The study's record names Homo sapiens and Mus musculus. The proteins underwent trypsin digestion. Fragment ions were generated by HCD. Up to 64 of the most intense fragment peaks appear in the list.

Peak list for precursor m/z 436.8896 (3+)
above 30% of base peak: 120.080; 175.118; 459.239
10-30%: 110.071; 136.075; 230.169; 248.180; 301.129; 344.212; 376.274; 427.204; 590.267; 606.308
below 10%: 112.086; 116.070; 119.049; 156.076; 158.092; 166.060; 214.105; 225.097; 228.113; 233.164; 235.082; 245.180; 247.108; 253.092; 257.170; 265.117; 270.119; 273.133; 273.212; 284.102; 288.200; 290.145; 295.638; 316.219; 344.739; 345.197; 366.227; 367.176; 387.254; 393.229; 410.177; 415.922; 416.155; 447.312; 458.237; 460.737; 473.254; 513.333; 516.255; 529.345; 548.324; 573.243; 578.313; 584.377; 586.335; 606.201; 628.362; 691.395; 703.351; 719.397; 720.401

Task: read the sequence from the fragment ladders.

With m/z 436.8896 and charge 3+, the precursor has a neutral mass of 1307.647 Da.

y series, C-terminal residue first, counted from water plus a proton (19.018):
y1 175.118: +156.100 = R
y2 290.145: +115.027 = D
y3 427.204: +137.059 = H
y4 590.267: +163.063 = Y
y5 703.351: +113.084 = L/I
Whole peptide (MH+) minus the last y ion: 605.30 = an unread stretch

The b series is read from the N-terminus and starts from a proton (1.007):
b1 344.212: +343.205 = N with the terminal +229.16
b2 459.239: +115.027 = D
b3 606.308: +147.069 = F
b4 719.397: +113.089 = L/I

With a calculated mass of 1307.646 Da, (tmt)-NDFIYHDR is the matched peptide. The ladders do not distinguish L from I.

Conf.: confident
Peak annotations: y(1) 175.118, y(2) 290.145, y(3) 427.204, y(3) 2+ 214.105, y(4) 590.267, y(4) 2+ 295.638, y(5) 703.351, b(1) 344.212, b(2) 459.239, b(3) 606.308, b(4) 719.397, y(1)-NH3 158.092, y(3)-NH3 410.177, y(4)-NH3 573.243, a(1) 316.219, a(3) 578.313, a(4) 691.395, internal HD-CO 225.097, internal HD 253.092, internal YH-CO 273.133, internal YH 301.129, internal YHD 416.155, imm. H 110.071, imm. R-NH3 112.086, imm. F 120.080, imm. Y 136.075, cleaved tag 230.169